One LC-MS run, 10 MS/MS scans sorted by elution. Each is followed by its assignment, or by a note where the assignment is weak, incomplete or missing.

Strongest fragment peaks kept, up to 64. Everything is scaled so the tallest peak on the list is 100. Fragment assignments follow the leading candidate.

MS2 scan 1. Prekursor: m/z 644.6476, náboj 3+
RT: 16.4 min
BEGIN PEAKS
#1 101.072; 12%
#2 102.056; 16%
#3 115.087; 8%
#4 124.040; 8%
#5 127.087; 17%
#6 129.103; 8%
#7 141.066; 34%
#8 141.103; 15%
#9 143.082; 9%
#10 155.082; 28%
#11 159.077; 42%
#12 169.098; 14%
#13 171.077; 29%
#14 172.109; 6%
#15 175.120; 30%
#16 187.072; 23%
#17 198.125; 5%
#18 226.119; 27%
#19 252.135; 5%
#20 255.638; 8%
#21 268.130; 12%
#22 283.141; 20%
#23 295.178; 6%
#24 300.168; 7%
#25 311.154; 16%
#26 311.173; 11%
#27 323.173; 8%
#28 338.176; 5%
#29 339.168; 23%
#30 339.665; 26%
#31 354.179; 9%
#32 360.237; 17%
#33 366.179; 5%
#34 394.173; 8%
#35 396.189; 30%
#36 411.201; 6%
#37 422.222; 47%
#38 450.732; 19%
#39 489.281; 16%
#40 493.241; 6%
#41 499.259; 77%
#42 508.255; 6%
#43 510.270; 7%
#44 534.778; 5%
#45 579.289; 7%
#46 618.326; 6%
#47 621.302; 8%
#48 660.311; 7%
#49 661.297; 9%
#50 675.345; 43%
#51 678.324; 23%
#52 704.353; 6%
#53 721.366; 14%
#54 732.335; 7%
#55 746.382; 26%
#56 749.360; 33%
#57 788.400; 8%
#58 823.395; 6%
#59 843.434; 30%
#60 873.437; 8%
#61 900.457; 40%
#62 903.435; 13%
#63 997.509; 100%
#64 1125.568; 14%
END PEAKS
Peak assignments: [(175.120, "y1"), (360.237, "y3"), (489.281, "y4"), (618.326, "y5"), (675.345, "y6"), (338.176, "y6(2+)"), (746.382, "y7"), (843.434, "y8"), (422.222, "y8(2+)"), (900.457, "y9"), (450.732, "y9(2+)"), (997.509, "y10"), (499.259, "y10(2+)"), (534.778, "y11(2+)"), (1125.568, "y12"), (704.353, "y15(2+)"), (788.400, "y17(2+)"), (873.437, "y19(2+)"), (187.072, "b2"), (172.109, "y3-NH3(2+)"), (661.297, "b8-H2O"), (159.077, "a2"), (127.087, "GP-CO internal"), (141.103, "PA-CO internal"), (143.082, "P[Oxidation]G-CO internal"), (155.082, "GP internal"), (169.098, "PA internal"), (171.077, "P[Oxidation]G internal"), (198.125, "PQ-CO internal"), (226.119, "PQ internal"), (252.135, "PGP internal"), (268.130, "P[Oxidation]GP internal"), (283.141, "GPQ internal"), (323.173, "PAGP internal"), (339.168, "P[Oxidation]GPA internal"), (354.179, "AGPQ internal"), (396.189, "P[Oxidation]GPAG internal"), (493.241, "P[Oxidation]GPAGP internal"), (508.255, "PAGPQG internal"), (101.072, "Q immonium"), (102.056, "E immonium")]
Putative peptide: GEP[Oxidation]GPAGPQGAPGPAGEEGKR 70%

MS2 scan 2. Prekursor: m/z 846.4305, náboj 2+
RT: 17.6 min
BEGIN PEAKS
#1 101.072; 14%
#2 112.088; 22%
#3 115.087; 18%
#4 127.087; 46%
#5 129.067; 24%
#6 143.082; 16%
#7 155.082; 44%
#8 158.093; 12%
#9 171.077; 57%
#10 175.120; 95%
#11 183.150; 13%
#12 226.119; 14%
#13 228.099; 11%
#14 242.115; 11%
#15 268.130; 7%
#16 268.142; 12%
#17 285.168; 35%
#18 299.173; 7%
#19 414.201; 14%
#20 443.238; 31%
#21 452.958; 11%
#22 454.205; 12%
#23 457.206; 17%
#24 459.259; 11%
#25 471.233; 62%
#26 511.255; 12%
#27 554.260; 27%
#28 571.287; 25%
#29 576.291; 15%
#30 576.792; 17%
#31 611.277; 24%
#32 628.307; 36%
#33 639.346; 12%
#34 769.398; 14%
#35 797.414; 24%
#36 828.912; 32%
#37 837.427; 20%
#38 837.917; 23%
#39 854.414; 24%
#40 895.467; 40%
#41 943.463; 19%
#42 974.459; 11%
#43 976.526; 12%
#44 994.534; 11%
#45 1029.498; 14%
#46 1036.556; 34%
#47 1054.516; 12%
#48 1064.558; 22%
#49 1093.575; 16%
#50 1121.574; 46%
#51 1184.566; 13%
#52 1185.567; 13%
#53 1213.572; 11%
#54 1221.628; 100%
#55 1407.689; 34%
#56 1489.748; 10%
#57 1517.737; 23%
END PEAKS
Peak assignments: [(175.120, "y1"), (571.287, "y5"), (628.307, "y6"), (895.467, "y9"), (994.534, "y10"), (1221.628, "y13"), (1407.689, "y15"), (129.067, "b2"), (285.168, "b3"), (471.233, "b5"), (854.414, "b10"), (1064.558, "b12"), (1121.574, "b13"), (1517.737, "b17"), (158.093, "y1-NH3"), (457.206, "y4-NH3"), (554.260, "y5-NH3"), (611.277, "y6-NH3"), (976.526, "y10-H2O"), (268.142, "b3-NH3"), (454.205, "b5-NH3"), (101.072, "a2"), (443.238, "a5"), (1036.556, "a12"), (1093.575, "a13"), (1489.748, "a17"), (837.427, "precursor-H2O(2+)"), (837.917, "precursor-NH3(2+)"), (127.087, "GP-CO internal"), (143.082, "P[Oxidation]G-CO internal"), (155.082, "GP internal"), (171.077, "P[Oxidation]G internal"), (228.099, "P[Oxidation]GG internal"), (268.130, "GPP[Oxidation] internal"), (112.088, "R-NH3 immonium")]
Putative peptide: GARGEP[Oxidation]GGVGPIGPP[Oxidation]GER 75%

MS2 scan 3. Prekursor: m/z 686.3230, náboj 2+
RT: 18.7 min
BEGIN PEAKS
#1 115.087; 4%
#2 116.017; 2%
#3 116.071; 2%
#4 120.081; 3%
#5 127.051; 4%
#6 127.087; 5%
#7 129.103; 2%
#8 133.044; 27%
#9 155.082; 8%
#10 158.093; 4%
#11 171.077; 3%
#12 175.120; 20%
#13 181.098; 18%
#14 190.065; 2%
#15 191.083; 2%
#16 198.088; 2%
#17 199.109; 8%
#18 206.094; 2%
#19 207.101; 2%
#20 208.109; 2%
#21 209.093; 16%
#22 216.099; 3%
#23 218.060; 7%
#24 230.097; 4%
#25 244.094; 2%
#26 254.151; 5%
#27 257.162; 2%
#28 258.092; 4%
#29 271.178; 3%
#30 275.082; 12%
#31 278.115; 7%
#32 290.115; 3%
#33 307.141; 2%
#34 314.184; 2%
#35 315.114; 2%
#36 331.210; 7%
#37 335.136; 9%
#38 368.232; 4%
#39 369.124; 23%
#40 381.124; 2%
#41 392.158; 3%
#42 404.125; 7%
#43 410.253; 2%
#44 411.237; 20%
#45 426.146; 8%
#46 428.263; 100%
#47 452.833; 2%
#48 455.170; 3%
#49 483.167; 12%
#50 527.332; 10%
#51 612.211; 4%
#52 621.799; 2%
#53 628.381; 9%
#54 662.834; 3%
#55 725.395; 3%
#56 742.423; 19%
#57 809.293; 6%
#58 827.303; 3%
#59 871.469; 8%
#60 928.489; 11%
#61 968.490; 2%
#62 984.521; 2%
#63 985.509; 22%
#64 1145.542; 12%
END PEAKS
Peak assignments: [(175.120, "y1"), (331.210, "y3"), (428.263, "y4"), (527.332, "y5"), (628.381, "y6"), (742.423, "y7"), (871.469, "y8"), (928.489, "y9"), (985.509, "y10"), (1145.542, "y11"), (621.799, "y12(2+)"), (158.093, "y1-NH3"), (257.162, "y2-NH3"), (314.184, "y3-NH3"), (410.253, "y4-H2O"), (411.237, "y4-NH3"), (725.395, "y7-NH3"), (968.490, "y10-NH3"), (209.093, "b2-H2O"), (369.124, "b3-H2O"), (426.146, "b4-H2O"), (483.167, "b5-H2O"), (612.211, "b6-H2O"), (827.303, "b8-H2O"), (199.109, "a2"), (127.087, "PG-CO internal"), (155.082, "PG internal"), (190.065, "C[Carbamidomethyl]G-CO internal"), (198.088, "NT-H2O internal"), (216.099, "NT internal"), (218.060, "C[Carbamidomethyl]G internal"), (230.097, "PC[Carbamidomethyl]-CO internal"), (244.094, "Q[Deamidated]N internal"), (254.151, "VPG internal"), (258.092, "PC[Carbamidomethyl] internal"), (275.082, "C[Carbamidomethyl]GG internal"), (315.114, "PC[Carbamidomethyl]G internal"), (404.125, "C[Carbamidomethyl]GGQ[Deamidated] internal"), (133.044, "C(cam) immonium")]
Putative peptide: EPC[Carbamidomethyl]GGQ[Deamidated]NTVPGVR 99%
Chemical formula: C55H90N18O21S
Theoretical neutral mass: 1370.6249 Da
Bond coverage: 11 of 12
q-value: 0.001
Taxon: Homo sapiens

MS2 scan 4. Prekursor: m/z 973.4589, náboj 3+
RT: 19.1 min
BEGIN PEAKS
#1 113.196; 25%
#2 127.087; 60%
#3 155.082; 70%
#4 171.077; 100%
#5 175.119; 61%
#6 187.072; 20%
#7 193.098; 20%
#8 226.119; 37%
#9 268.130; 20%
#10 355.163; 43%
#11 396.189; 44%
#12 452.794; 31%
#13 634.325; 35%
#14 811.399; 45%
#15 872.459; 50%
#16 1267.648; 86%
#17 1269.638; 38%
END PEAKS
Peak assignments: [(175.119, "y1"), (872.459, "y9"), (1267.648, "y13"), (634.325, "y13(2+)"), (811.399, "y17(2+)"), (155.082, "b2"), (127.087, "a2"), (171.077, "P[Oxidation]G internal"), (226.119, "PQ internal"), (268.130, "GPP[Oxidation] internal"), (355.163, "SGPP[Oxidation] internal"), (396.189, "P[Oxidation]GPQ internal")]
Putative peptide: GPTGSP[Oxidation]GTSGPP[Oxidation]GSAGPP[Oxidation]GSP[Oxidation]GPQGSTGPQGIR 25%

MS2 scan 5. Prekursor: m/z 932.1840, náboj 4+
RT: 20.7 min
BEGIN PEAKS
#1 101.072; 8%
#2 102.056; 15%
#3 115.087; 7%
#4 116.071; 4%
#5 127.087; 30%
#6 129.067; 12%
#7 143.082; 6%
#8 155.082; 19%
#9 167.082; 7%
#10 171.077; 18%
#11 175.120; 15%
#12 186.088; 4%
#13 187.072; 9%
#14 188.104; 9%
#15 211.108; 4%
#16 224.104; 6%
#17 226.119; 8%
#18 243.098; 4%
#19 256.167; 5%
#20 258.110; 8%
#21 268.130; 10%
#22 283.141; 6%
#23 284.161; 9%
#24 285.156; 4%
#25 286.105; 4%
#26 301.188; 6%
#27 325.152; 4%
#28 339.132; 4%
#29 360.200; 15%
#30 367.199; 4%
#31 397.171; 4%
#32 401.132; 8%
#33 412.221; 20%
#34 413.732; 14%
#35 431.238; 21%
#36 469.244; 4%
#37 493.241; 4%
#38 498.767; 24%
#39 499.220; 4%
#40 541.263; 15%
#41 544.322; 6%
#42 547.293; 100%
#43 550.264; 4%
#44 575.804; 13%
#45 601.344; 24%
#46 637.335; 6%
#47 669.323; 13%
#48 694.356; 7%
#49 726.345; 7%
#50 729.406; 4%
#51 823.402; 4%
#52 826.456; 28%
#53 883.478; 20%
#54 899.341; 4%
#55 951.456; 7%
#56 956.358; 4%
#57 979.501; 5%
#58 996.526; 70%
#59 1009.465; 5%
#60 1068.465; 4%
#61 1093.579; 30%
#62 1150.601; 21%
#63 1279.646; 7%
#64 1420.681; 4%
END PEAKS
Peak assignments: [(175.120, "y1"), (360.200, "y3"), (431.238, "y4"), (544.322, "y5"), (601.344, "y6"), (729.406, "y7"), (826.456, "y8"), (413.732, "y8(2+)"), (883.478, "y9"), (996.526, "y10"), (498.767, "y10(2+)"), (1093.579, "y11"), (547.293, "y11(2+)"), (1150.601, "y12"), (575.804, "y12(2+)"), (1279.646, "y13"), (129.067, "b2"), (258.110, "b3"), (541.263, "b6"), (669.323, "b7"), (726.345, "b8"), (823.402, "b9"), (951.456, "b11"), (979.501, "y10-NH3"), (101.072, "a2"), (127.087, "GP-CO internal"), (143.082, "P[Oxidation]G-CO internal"), (155.082, "GP internal"), (171.077, "P[Oxidation]G internal"), (186.088, "QG internal"), (187.072, "GE internal"), (211.108, "PP[Oxidation] internal"), (226.119, "PQ internal"), (243.098, "EP[Oxidation] internal"), (268.130, "GPP[Oxidation] internal"), (283.141, "QGP internal"), (284.161, "P[Oxidation]GL internal"), (286.105, "P[Oxidation]GD internal"), (325.152, "GPP[Oxidation]G internal"), (397.171, "EGPP[Oxidation] internal"), (401.132, "P[Oxidation]GDD internal"), (412.221, "P[Oxidation]GLQ internal"), (469.244, "P[Oxidation]GLQG internal"), (493.241, "PP[Oxidation]GPQ internal"), (499.220, "PSGAEG internal"), (550.264, "PP[Oxidation]GPQG internal"), (102.056, "E immonium")]
Putative peptide: AGEP[Oxidation]GLQGPAGP[Oxidation]P[Oxidation]GEKGEP[Oxidation]GDDGPSGAEGPP[Oxidation]GPQGLAGQR 20% / AGEP[Oxidation]GLQGPAGPP[Oxidation]GEKGEP[Oxidation]GDDGP[Oxidation]SGAEGPP[Oxidation]GPQGLAGQR 20%
The peaks do not settle the modification site.

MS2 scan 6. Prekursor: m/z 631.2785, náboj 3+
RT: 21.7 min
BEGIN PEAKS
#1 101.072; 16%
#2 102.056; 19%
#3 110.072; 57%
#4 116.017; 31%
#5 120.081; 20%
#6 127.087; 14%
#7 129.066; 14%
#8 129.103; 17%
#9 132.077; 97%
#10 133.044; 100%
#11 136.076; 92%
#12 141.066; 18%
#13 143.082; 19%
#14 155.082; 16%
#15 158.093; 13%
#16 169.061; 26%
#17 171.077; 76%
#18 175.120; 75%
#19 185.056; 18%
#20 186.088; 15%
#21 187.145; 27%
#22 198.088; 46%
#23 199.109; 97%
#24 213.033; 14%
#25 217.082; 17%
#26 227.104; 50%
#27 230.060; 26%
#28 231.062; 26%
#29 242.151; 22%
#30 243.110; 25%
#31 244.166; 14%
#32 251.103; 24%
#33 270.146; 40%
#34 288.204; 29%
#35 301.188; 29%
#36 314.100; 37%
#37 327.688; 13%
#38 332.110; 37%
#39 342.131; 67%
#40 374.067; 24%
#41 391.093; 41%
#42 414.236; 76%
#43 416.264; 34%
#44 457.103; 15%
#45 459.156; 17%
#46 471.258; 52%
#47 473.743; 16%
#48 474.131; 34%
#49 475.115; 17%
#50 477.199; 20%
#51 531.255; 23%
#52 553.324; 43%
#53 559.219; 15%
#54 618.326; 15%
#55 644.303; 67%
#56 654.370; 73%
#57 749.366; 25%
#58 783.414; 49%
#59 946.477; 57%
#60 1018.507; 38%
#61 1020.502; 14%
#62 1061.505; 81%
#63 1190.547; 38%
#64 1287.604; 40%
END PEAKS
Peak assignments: [(175.120, "y1"), (288.204, "y2"), (416.264, "y3"), (553.324, "y4"), (654.370, "y5"), (327.688, "y5(2+)"), (783.414, "y6"), (946.477, "y7"), (473.743, "y7(2+)"), (1061.505, "y8"), (531.255, "y8(2+)"), (1190.547, "y9"), (1287.604, "y10"), (644.303, "y10(2+)"), (391.093, "b3"), (158.093, "y1-NH3"), (374.067, "b3-NH3"), (474.131, "b4-H2O"), (475.115, "b4-NH3"), (133.044, "a1"), (199.109, "PE-CO internal"), (217.082, "DT internal"), (227.104, "PE internal"), (231.062, "N[Deamidated]D internal"), (242.151, "QL internal"), (314.100, "N[Deamidated]DT-H2O internal"), (332.110, "N[Deamidated]DT internal"), (342.131, "PED internal"), (101.072, "Q immonium"), (102.056, "E immonium"), (110.072, "H immonium"), (136.076, "Y immonium")]
Putative peptide: C[Carbamidomethyl]N[Deamidated]DTIPEDYETHQLR 98%
Chemical formula: C78H118N22O31S
Theoretical neutral mass: 1890.8054 Da
Bond coverage: 11 of 14
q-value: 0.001
Taxon: Homo sapiens

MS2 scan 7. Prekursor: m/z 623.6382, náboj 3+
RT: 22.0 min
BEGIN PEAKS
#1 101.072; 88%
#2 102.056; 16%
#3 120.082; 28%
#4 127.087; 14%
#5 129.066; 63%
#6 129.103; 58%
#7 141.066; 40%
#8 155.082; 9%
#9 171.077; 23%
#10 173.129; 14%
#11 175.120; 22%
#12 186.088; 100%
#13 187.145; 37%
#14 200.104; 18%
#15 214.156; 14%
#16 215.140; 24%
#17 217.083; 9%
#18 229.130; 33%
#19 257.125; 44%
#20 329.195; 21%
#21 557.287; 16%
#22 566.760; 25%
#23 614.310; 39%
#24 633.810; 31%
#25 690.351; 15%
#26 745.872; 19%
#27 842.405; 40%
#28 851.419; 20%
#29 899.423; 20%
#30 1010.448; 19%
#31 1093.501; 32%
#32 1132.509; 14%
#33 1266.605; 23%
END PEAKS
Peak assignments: none
Putative peptide: none found

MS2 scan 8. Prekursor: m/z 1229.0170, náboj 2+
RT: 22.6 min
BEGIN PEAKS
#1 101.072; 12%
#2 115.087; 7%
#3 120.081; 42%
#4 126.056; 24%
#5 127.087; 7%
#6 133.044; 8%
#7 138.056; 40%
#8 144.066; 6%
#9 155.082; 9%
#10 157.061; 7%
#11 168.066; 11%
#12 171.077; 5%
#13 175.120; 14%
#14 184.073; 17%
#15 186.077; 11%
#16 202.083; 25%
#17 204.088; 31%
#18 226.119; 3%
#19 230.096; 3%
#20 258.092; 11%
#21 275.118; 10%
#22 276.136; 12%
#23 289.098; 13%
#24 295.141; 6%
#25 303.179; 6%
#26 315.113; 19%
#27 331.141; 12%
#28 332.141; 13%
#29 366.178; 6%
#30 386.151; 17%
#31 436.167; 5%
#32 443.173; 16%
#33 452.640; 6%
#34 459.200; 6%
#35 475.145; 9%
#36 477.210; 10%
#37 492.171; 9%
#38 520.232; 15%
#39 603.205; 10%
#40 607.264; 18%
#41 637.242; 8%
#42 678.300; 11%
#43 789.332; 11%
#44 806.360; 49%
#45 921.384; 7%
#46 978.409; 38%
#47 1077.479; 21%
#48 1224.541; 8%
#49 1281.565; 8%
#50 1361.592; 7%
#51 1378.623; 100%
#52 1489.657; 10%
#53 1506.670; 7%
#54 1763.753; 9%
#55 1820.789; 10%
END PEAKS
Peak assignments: [(175.120, "y1"), (303.179, "y2"), (520.232, "y4"), (607.264, "y5"), (678.300, "y6"), (806.360, "y7"), (921.384, "y8"), (978.409, "y9"), (1077.479, "y10"), (1224.541, "y11"), (1281.565, "y12"), (1378.623, "y13"), (1506.670, "y14"), (1763.753, "y16"), (1820.789, "y17"), (202.083, "b2"), (477.210, "b4"), (637.242, "b5"), (789.332, "y7-NH3"), (1361.592, "y13-NH3"), (1489.657, "y14-NH3"), (184.073, "b2-H2O"), (331.141, "b3-H2O"), (459.200, "b4-H2O"), (127.087, "GP-CO internal"), (155.082, "GP internal"), (226.119, "QP internal"), (230.096, "PC[Carbamidomethyl]-CO internal"), (258.092, "PC[Carbamidomethyl] internal"), (276.136, "FQ internal"), (289.098, "QC[Carbamidomethyl] internal"), (315.113, "C[Carbamidomethyl]GP internal"), (386.151, "PC[Carbamidomethyl]Q internal"), (436.167, "FQC[Carbamidomethyl] internal"), (443.173, "QC[Carbamidomethyl]GP internal"), (475.145, "C[Carbamidomethyl]GPC[Carbamidomethyl] internal"), (101.072, "Q immonium"), (120.081, "F immonium"), (133.044, "C(cam) immonium")]
Putative peptide: [Carbamidomethyl]-GSFQC[Carbamidomethyl]GPC[Carbamidomethyl]QPGFVGDQASGC[Carbamidomethyl]QR 70%

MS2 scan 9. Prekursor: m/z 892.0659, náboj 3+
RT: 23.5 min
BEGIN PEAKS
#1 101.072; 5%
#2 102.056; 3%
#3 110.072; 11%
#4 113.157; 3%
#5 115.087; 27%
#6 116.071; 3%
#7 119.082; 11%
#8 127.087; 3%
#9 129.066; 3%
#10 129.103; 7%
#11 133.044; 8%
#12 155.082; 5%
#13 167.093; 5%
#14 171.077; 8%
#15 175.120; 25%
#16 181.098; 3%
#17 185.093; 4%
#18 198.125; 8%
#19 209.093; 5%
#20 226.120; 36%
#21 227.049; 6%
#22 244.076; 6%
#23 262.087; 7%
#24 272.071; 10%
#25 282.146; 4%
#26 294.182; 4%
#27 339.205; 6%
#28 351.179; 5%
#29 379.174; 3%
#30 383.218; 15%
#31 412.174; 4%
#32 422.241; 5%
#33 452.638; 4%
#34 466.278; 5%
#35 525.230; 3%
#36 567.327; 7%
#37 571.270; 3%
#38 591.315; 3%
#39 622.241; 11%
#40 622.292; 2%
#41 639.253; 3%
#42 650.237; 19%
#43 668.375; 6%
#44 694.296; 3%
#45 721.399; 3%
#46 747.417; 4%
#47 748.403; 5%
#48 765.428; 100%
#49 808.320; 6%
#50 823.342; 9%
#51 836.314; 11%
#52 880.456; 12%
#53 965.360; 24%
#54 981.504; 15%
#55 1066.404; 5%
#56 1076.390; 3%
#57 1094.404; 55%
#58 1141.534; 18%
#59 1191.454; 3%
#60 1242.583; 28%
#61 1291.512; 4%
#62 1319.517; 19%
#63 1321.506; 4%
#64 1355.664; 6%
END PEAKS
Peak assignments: [(175.120, "y1"), (466.278, "y3"), (567.327, "y4"), (668.375, "y5"), (765.428, "y6"), (383.218, "y6(2+)"), (880.456, "y7"), (981.504, "y8"), (1141.534, "y9"), (571.270, "y9(2+)"), (1242.583, "y10"), (1355.664, "y11"), (272.071, "b2"), (650.237, "b6"), (836.314, "b7"), (965.360, "b8"), (1094.404, "b9"), (1191.454, "b10"), (1319.517, "b11"), (747.417, "y6-H2O"), (748.403, "y6-NH3"), (1076.390, "b9-H2O"), (133.044, "a1"), (244.076, "a2"), (622.241, "a6"), (808.320, "a7"), (1066.404, "a9"), (1291.512, "a11"), (181.098, "Q[Ammonia-loss]P-CO internal"), (185.093, "PS internal"), (198.125, "PQ-CO internal"), (209.093, "Q[Ammonia-loss]P internal"), (226.120, "PQ internal"), (262.087, "TC[Carbamidomethyl] internal"), (339.205, "PQI internal"), (379.174, "PSGH internal"), (591.315, "PTTYK internal"), (694.296, "PSGHWE internal"), (101.072, "Q immonium"), (102.056, "E immonium"), (110.072, "H immonium")]
Putative peptide: C[Carbamidomethyl]Q[Ammonia-loss]PSGHWEEPQITC[Carbamidomethyl]TDPTTYKR 75%

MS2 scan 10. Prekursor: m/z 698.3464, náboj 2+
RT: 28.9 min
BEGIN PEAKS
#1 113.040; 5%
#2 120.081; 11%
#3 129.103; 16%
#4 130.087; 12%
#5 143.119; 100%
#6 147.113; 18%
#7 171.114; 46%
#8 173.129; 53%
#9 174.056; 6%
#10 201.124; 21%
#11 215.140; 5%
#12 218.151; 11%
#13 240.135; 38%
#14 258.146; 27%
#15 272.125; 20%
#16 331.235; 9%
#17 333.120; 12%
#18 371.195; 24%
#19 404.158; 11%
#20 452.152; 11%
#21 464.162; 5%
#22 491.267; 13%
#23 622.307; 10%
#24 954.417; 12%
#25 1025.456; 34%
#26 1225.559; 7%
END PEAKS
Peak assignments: [(147.113, "y1"), (218.151, "y2"), (331.235, "y3"), (491.267, "y4"), (622.307, "y5"), (954.417, "y7"), (1025.456, "y8"), (171.114, "b2"), (258.146, "b3"), (129.103, "y1-H2O"), (130.087, "y1-NH3"), (201.124, "y2-NH3"), (240.135, "b3-H2O"), (143.119, "a2"), (333.120, "NW[Dioxidation] internal"), (404.158, "ANW[Dioxidation] internal"), (464.162, "NW[Dioxidation]M internal")]
Putative peptide: GISLANW[Dioxidation]MC[Carbamidomethyl]LAK 85%
Chemical formula: C60H98N16O18S2
Theoretical neutral mass: 1394.6686 Da
Bond coverage: 9 of 11
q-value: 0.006
Taxon: Homo sapiens

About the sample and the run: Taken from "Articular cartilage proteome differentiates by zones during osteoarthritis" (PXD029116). Origin (species): Homo sapiens. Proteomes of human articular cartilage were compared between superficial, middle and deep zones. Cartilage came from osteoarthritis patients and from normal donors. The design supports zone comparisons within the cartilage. Conditions of this sample: material: articular cartilage; extract: deep zone. Proteins were proteolysed with trypsin. Instrument = Q Exactive.